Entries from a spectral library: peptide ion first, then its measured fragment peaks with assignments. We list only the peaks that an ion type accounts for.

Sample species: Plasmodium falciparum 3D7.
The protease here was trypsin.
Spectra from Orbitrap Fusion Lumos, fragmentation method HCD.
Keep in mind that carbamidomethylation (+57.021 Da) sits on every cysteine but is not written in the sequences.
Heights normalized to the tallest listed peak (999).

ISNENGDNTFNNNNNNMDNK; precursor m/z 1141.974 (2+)
129.103 [396] = y1-H2O
130.086 [119] = y1-NH3
147.113 [254] = y1
201.122 [240] = b2
202.082 [354] = int SN
216.099 [207] = int NT
226.083 [190] = int NE-H2O
229.094 [134] = int NN
244.093 [502] = int NE
244.128 [213] = y2-NH3
261.156 [999] = y2
297.156 [316] = b3-H2O
315.165 [173] = b3
331.125 [367] = int SNE
376.183 [949] = y3
416.215 [127] = a4
444.209 [367] = b4
445.168 [155] = int SNEN
507.223 [590] = y4
558.249 [139] = b5
604.234 [151] = y5-NH3
621.267 [700] = y5
718.275 [157] = y6-NH3
730.300 [207] = b7
735.310 [563] = y6
832.323 [234] = y7-NH3
844.338 [128] = b8
849.357 [403] = y7
928.365 [184] = b9-NH3
945.391 [157] = b9
946.366 [307] = y8-NH3
963.397 [464] = y8
1060.403 [244] = y9-NH3
1061.405 [267] = y9-NH3 13C
1077.434 [532] = y9
1174.448 [443] = y10-NH3
1191.478 [859] = y10
1321.528 [173] = y11-NH3
1338.549 [568] = y11
1439.614 [343] = y12
1536.623 [164] = y13-NH3
1553.652 [268] = y13
1708.664 [201] = y15-NH3
1725.699 [264] = y15
Match confidence: secure

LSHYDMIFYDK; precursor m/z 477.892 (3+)
104.053 [279] = imm. M
110.071 [255] = imm. H
120.081 [957] = imm. F
129.102 [264] = y1-H2O
130.086 [159] = y1-NH3
136.076 [483] = imm. Y
147.113 [428] = y1
197.104 [78] = int SH-CO
225.098 [221] = int SH
233.165 [81] = int IF-CO
244.129 [128] = y2-H2O
245.115 [59] = y2-NH3
251.103 [59] = int YD-CO
261.160 [64] = int IF
262.140 [999] = y2
273.136 [29] = int HY-CO
279.098 [79] = int YD
283.144 [281] = int FY-CO
286.638 [93] = y4 2+
301.130 [53] = int HY
308.641 [128] = b5 2+
311.139 [75] = int FY
320.171 [126] = b3-H2O
338.182 [224] = b3
388.160 [48] = int SHY
407.195 [35] = y3-H2O
410.140 [25] = int YDM
416.157 [244] = int HYD
425.203 [650] = y3
473.253 [40] = a4
501.247 [65] = b4
503.189 [260] = int SHYD
547.193 [37] = int HYDM
572.271 [919] = y4
598.262 [84] = b5-H2O
616.273 [870] = b5
685.354 [117] = y5
719.318 [126] = a6
729.295 [47] = b6-H2O
747.312 [396] = b6
832.396 [27] = a7
860.391 [39] = b7
Match confidence: secure